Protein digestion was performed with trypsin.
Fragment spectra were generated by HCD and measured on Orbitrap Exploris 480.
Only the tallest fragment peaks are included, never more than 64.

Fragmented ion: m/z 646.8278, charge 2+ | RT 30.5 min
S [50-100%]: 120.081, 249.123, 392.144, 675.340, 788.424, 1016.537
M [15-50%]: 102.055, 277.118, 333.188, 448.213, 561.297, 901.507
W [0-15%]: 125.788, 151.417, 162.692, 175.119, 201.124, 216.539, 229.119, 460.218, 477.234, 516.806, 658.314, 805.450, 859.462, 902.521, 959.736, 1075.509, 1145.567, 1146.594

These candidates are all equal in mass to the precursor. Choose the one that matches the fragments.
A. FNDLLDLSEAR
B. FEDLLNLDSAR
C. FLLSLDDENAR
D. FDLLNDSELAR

The answer is B. Matching b and y ions: 2 for A, 11 for B, 3 for C and 2 for D.

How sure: very strong, 99%
Marked peaks: [(102.055, "Imm-E"), (120.081, "Imm-F"), (175.119, "y1"), (201.124, "int(DL-28)"), (229.119, "int(DL)"), (249.123, "a2"), (277.118, "b2"), (333.188, "y3"), (392.144, "b3"), (448.213, "y4"), (561.297, "y5"), (658.314, "y6-17"), (675.340, "y6"), (788.424, "y7"), (901.507, "y8"), (1016.537, "y9"), (1145.567, "y10")]